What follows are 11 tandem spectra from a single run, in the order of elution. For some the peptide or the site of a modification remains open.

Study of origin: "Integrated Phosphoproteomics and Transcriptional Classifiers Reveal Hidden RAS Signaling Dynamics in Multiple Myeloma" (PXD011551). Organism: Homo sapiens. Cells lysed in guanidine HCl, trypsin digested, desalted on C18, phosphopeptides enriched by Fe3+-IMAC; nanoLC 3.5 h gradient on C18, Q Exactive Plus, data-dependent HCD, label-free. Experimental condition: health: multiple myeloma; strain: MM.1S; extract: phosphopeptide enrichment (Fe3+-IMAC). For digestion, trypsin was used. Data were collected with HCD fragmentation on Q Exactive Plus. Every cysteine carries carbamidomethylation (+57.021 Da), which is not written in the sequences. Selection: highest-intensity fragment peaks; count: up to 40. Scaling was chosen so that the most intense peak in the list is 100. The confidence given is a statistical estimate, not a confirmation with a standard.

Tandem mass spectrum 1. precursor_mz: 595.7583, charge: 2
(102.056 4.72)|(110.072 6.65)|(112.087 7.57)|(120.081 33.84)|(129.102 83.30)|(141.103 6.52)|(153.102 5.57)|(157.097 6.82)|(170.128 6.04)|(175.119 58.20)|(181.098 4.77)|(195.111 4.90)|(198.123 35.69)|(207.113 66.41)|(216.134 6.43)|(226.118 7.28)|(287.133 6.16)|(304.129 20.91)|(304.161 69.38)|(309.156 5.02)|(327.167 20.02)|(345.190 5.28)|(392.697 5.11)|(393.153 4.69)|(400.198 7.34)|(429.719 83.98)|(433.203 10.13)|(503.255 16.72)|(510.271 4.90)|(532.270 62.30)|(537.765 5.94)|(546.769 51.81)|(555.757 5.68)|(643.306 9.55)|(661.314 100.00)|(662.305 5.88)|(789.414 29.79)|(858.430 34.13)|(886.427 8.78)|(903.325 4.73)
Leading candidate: SFS(+79.97)KEVEER
Estimated confidence: 0.99
Mods: phosphorylation on S3
Elemental formula: C47H76N13O21P
Bonds covered: 6 of 8
Organism: Homo sapiens
Precursor neutral mass: 1189.502 Da
Peak annotations: y1 175.119 | y2 304.161 | y3 433.203 | y4 532.270 | y5 661.314 | y6 789.414 | y2-NH3 287.133 | y5-H2O 643.306 | y7-H3PO4 858.430 | y7-H3PO4^2 429.719 | y8-H3PO4^2 503.255 | b3-H3PO4 304.129 | a2 207.113 | precursor-H3PO4^2 546.769 | imm. E 102.056 | imm. R-NH3 112.087 | imm. F 120.081

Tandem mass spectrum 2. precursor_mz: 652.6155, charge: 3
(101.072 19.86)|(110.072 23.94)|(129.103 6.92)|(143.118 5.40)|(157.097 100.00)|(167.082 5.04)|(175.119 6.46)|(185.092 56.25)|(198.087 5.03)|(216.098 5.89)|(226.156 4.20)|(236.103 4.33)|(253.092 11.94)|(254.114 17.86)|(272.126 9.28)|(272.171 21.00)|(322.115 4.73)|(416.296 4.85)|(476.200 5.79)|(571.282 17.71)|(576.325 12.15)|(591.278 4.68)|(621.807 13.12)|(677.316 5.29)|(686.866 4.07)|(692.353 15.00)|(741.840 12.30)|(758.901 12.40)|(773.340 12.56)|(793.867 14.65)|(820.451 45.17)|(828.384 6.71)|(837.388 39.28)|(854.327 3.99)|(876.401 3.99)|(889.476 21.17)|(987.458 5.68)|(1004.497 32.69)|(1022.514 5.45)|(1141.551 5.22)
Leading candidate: SPSSQETHDS(+79.97)PFCLRK
Estimated confidence: 0.99
Mods: phosphorylation on S10
Elemental formula: C78H123N24O31PS
Bonds covered: 6 of 15
Organism: Homo sapiens
Precursor neutral mass: 1954.825 Da
Peak annotations: y3 416.296 | y4 576.325 | y6 820.451 | y7 987.458 | b2 185.092 | b3 272.126 | y1-H2O 129.103 | y7-H3PO4 889.476 | y8-H3PO4 1004.497 | y9-H3PO4 1141.551 | y9-H3PO4^2 571.282 | y10-H3PO4^2 621.807 | y13-H3PO4^2 793.867 | y14-H3PO4^2 837.388 | b2-H2O 167.082 | b3-H2O 254.114 | b9-H2O^2 476.200 | a2 157.097 | int SQ-H2O 198.087 | int SQ 216.098 | int HD 253.092 | imm. Q 101.072 | imm. H 110.072

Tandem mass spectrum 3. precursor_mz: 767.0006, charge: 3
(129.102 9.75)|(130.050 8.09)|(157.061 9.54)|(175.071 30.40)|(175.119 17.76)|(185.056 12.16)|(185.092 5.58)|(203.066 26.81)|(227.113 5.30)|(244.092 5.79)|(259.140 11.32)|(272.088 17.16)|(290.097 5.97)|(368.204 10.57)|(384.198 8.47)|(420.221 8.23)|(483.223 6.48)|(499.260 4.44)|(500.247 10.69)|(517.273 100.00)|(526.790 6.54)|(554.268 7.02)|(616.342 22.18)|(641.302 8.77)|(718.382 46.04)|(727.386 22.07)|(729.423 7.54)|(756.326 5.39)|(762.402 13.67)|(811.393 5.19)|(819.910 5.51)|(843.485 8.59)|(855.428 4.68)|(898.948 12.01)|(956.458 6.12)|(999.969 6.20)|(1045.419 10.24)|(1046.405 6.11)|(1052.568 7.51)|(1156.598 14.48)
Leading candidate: DSSDSADGRAT(+79.97)PSENLVPSSAR
Estimated confidence: 0.95
Mods: phosphorylation on T11
Elemental formula: C87H144N29O42P
Bonds covered: 9 of 21
Organism: Homo sapiens
Precursor neutral mass: 2297.980 Da
Peak annotations: y1 175.119 | y4 420.221 | y5 517.273 | y5^2 259.140 | y6 616.342 | y7 729.423 | y11 1156.598 | y15^2 811.393 | b2 203.066 | b3 290.097 | y5-H2O 499.260 | y5-NH3 500.247 | y15-H3PO4^2 762.402 | y16-H3PO4^2 819.910 | y17-H3PO4^2 855.428 | y18-H3PO4^2 898.948 | y19-H3PO4^2 956.458 | y20-H3PO4^2 999.969 | b2-H2O 185.056 | b3-H2O 272.088 | b11-H3PO4 1045.419 | a2 175.071 | int PS 185.092 | int EN 244.092

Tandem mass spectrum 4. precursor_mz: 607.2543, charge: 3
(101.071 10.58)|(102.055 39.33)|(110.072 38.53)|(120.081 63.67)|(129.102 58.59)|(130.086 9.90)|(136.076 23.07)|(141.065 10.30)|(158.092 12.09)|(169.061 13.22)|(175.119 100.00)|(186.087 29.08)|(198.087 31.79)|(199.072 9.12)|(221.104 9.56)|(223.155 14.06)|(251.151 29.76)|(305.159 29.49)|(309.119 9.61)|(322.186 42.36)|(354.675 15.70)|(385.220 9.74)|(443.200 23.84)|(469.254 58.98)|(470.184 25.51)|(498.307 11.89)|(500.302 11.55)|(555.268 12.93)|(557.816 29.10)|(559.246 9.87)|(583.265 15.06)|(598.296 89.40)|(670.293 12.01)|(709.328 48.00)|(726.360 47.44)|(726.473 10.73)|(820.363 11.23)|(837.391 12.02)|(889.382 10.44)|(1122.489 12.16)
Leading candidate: ANM(+15.99)HISES(+79.97)QQEFFR
Estimated confidence: 0.90
Close rivals: ANM(+15.99)HIS(+79.97)ESQQEFFR, 0.10
Localization is not certain.
Mods: oxidation on M3 and phosphorylation on S8
Elemental formula: C74H111N22O28PS
Bonds covered: 9 of 13
Organism: Homo sapiens
Precursor neutral mass: 1818.741 Da
Peak annotations (first sequence): y1 175.119 | y2 322.186 | y3 469.254 | y4 598.296 | y5 726.360 | b2 186.087 | b4 470.184 | b5 583.265 | b6 670.293 | y2-NH3 305.159 | y5-NH3 709.328 | y5-H2O^2 354.675 | y6-NH3 837.391 | b2-NH3 169.061 | a2 158.092 | a5 555.268 | int HI-CO 223.155 | int HI 251.151 | imm. Q 101.071 | imm. E 102.055 | imm. H 110.072 | imm. F 120.081

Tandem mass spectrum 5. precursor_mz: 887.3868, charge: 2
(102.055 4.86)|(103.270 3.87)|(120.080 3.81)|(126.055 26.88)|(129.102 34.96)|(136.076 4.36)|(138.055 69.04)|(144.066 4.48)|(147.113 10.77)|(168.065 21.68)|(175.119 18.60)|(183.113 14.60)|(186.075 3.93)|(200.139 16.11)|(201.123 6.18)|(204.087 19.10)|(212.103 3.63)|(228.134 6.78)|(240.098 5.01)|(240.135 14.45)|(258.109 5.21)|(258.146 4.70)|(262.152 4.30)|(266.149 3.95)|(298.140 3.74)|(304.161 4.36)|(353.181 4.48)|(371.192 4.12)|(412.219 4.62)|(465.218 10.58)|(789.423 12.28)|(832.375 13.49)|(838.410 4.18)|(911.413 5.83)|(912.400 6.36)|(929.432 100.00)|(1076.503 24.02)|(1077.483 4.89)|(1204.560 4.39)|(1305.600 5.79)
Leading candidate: TSS(+79.97)LTQFPPSQSEER
Estimated confidence: 0.50
Close rivals: TS(+79.97)SLTQFPPSQSEER, 0.40; T(+79.97)SSLTQFPPSQSEER, 0.05
Localization is not certain.
Organism: Homo sapiens
Precursor neutral mass: 1772.759 Da
Peak annotations (first sequence): y1 175.119 | y2 304.161 | y7 832.375 | y8 929.432 | y8^2 465.218 | y9 1076.503 | y10 1204.560 | y11 1305.600 | y8-H2O 911.413 | y8-NH3 912.400 | b3-H3PO4 258.109 | b4-H3PO4 371.192 | precursor-H3PO4^2 838.410 | imm. E 102.055 | imm. F 120.080

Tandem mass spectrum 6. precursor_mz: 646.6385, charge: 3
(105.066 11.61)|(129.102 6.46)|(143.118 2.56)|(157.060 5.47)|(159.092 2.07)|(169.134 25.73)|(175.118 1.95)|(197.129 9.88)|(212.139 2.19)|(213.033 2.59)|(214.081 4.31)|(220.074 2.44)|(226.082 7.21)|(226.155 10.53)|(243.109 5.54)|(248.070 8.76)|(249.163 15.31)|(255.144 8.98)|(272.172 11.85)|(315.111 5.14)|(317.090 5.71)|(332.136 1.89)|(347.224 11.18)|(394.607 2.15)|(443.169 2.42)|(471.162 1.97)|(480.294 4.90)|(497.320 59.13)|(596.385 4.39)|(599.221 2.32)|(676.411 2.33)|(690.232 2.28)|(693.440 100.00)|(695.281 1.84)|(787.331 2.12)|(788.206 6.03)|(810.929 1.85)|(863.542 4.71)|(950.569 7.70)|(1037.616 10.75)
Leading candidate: SCS(+79.97)MNQLSSGIPVPKPR
Estimated confidence: 0.90
Close rivals: S(+79.97)CSMNQLSSGIPVPKPR, 0.05
Localization is not certain.
Mods: phosphorylation on S3
Elemental formula: C77H133N24O28PS2
Bonds covered: 10 of 16
Organism: Homo sapiens
Precursor neutral mass: 1936.894 Da
Peak annotations (first sequence): y1 175.118 | y2 272.172 | y4 497.320 | y4^2 249.163 | y5 596.385 | y6 693.440 | y6^2 347.224 | y8 863.542 | y9 950.569 | y10 1037.616 | b2 248.070 | b6 788.206 | y2-NH3 255.144 | y4-NH3 480.294 | y6-NH3 676.411 | b3-H3PO4 317.090 | b6-H3PO4 690.232 | a2 220.074 | int PV-CO 169.134 | int PV 197.129 | int PK 226.155 | int NQ 243.109

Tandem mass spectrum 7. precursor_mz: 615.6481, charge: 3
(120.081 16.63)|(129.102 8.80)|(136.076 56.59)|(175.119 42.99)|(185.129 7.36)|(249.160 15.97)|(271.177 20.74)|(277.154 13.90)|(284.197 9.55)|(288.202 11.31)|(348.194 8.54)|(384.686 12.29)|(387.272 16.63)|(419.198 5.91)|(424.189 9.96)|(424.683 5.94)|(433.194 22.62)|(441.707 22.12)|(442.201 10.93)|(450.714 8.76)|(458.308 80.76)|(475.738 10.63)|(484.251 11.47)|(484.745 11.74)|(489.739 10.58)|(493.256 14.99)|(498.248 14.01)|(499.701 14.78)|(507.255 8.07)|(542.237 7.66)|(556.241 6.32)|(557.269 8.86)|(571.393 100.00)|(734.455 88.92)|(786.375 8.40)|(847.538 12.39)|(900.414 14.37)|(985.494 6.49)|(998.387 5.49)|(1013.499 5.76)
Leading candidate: KRTS(+79.97)SEDNLYLAVLR
Estimated confidence: 0.40
Close rivals: KRTSS(+79.97)EDNLYLAVLR, 0.35; KRT(+79.97)SSEDNLYLAVLR, 0.20
Localization is not certain.
Organism: Homo sapiens
Precursor neutral mass: 1843.922 Da
Peak annotations (first sequence): y1 175.119 | y2 288.202 | y3 387.272 | y4 458.308 | y5 571.393 | y6 734.455 | y7 847.538 | b8 998.387 | b8^2 499.701 | b9^2 556.241 | y2-NH3 271.177 | b7-H3PO4 786.375 | b8-H3PO4 900.414 | b8-H3PO4^2 450.714 | b9-H3PO4 1013.499 | b9-H3PO4^2 507.255 | int LA 185.129 | int LY-CO 249.160 | int LY 277.154 | int LAV 284.197 | int YLA 348.194 | imm. Y 136.076

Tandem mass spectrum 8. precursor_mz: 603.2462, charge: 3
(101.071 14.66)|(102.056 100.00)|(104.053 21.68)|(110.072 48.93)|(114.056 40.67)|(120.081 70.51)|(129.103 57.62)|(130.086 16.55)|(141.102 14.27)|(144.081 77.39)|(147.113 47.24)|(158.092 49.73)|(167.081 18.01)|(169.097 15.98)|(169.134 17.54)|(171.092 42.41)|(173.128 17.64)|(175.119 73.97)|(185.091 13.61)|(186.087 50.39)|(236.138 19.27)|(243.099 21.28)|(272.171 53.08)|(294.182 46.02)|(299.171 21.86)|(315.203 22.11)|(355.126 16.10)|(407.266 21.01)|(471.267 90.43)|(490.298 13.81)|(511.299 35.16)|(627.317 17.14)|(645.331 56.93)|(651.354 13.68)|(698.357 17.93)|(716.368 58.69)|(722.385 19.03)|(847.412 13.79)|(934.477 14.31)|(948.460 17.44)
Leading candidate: (+42.01)-AESSES(+79.97)FTMASSPAQR
Estimated confidence: 0.40
Close rivals: (+42.01)-AESS(+79.97)ESFTMASSPAQR, 0.35; (+42.01)-AES(+79.97)SESFTMASSPAQR, 0.20
Localization is not certain.
Organism: Homo sapiens
Precursor neutral mass: 1806.717 Da
Peak annotations (first sequence): y1 175.119 | y4 471.267 | y4^2 236.138 | y6 645.331 | y7 716.368 | y8 847.412 | y9 948.460 | b1 114.056 | b2 243.099 | y1-NH3 158.092 | y6-H2O 627.317 | y7-H2O 698.357 | int PA-CO 141.102 | int SP-H2O 167.081 | int PA 169.097 | int SP 185.091 | imm. Q 101.071 | imm. E 102.056 | imm. M 104.053 | imm. F 120.081

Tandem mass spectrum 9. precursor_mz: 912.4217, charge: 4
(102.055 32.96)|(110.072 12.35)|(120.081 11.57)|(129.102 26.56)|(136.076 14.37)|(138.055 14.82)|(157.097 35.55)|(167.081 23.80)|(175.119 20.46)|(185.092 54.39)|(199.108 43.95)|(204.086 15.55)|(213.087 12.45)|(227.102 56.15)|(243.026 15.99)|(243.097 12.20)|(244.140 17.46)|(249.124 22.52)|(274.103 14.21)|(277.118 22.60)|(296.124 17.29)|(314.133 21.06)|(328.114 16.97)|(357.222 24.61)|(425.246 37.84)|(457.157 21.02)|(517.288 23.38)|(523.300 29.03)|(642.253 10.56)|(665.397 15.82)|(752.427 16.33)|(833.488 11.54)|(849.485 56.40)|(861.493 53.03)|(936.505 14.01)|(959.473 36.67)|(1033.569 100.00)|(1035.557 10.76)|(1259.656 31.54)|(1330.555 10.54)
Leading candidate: SRIPS(+79.97)PLQPEM(+15.99)QGTPDDEPSEPEPSPSTLIYR
Estimated confidence: 0.90
Mods: phosphorylation on S5 and oxidation on M11
Elemental formula: C153H241N40O59PS
Bonds covered: 10 of 31
Organism: Homo sapiens
Precursor neutral mass: 3645.658 Da
Peak annotations: y1 175.119 | y5 665.397 | y6 752.427 | y7 849.485 | y7^2 425.246 | y8 936.505 | y9 1033.569 | y9^2 517.288 | y11 1259.656 | b2 244.140 | b3 357.222 | b8 959.473 | b5-H3PO4 523.300 | b8-H3PO4 861.493 | int PS-CO 157.097 | int PS-H2O 167.081 | int PS 185.092 | int TP 199.108 | int PD 213.087 | int PE 227.102 | int TPD-H2O 296.124 | int TPD 314.133 | int PDD 328.114 | int PDDE 457.157 | imm. E 102.055 | imm. Y 136.076

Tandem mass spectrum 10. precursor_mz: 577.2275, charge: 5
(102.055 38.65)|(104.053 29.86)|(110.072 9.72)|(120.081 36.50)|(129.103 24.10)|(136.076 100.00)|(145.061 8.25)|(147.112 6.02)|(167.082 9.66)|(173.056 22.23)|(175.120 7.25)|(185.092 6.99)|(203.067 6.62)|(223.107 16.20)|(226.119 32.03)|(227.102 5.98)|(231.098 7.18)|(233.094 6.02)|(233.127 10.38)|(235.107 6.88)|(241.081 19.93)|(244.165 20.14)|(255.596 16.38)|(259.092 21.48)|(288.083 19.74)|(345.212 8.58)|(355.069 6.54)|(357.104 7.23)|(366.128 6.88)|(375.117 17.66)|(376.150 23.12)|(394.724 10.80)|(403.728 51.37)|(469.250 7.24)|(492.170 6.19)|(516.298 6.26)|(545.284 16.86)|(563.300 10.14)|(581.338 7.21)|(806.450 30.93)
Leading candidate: DGDSYDPYDFS(+79.97)DTEEEMPQVHTPK
Estimated confidence: 0.45
Close rivals: DGDSYDPYDFSDT(+79.97)EEEMPQVHTPK, 0.20; DGDSYDPY(+79.97)DFSDTEEEMPQVHTPK, 0.15; DGDSY(+79.97)DPYDFSDTEEEMPQVHTPK, 0.10; anything else, 0.10
Localization is not certain.
Organism: Homo sapiens
Precursor neutral mass: 2881.101 Da
Peak annotations (first sequence): y1 147.112 | y2 244.165 | y3 345.212 | y5 581.338 | y7 806.450 | y7^2 403.728 | y8^2 469.250 | b2 173.056 | b3 288.083 | b4 375.117 | y1-H2O 129.103 | y4-NH3^2 233.127 | y7-H2O^2 394.724 | b4-H2O 357.104 | a2 145.061 | int DS 203.067 | int PQ 226.119 | int TE 231.098 | int EE-H2O 241.081 | int EE 259.092 | int DSY 366.128 | int YDP 376.150 | imm. E 102.055 | imm. M 104.053 | imm. H 110.072 | imm. F 120.081 | imm. Y 136.076

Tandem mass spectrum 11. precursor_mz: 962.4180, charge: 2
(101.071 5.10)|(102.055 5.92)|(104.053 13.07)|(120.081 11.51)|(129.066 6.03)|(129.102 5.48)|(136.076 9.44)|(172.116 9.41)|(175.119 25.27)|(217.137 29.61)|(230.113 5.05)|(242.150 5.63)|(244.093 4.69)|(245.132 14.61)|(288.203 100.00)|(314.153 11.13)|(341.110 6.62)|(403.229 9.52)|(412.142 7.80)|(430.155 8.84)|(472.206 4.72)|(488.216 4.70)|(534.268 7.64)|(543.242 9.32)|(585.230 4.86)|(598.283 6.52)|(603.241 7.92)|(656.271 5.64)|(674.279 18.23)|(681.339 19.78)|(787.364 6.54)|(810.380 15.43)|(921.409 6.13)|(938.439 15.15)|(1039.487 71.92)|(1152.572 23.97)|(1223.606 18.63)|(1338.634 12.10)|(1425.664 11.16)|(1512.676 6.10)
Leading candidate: MLS(+79.97)SSDAITQEFMDLR
Estimated confidence: 0.85
Close rivals: MLSS(+79.97)SDAITQEFMDLR, 0.10
Localization is not certain.
Mods: phosphorylation on S3
Elemental formula: C77H127N20O31PS2
Bonds covered: 13 of 15
Organism: Homo sapiens
Precursor neutral mass: 1922.821 Da
Peak annotations (first sequence): y1 175.119 | y2 288.203 | y3 403.229 | y4 534.268 | y5 681.339 | y6 810.380 | y7 938.439 | y8 1039.487 | y9 1152.572 | y10 1223.606 | y11 1338.634 | y12 1425.664 | b2 245.132 | y7-NH3 921.409 | b3-H3PO4 314.153 | b5-H3PO4 488.216 | b6-H3PO4 603.241 | b7-H3PO4 674.279 | b8-H3PO4 787.364 | a2 217.137 | int TQ 230.113 | imm. Q 101.071 | imm. E 102.055 | imm. M 104.053 | imm. F 120.081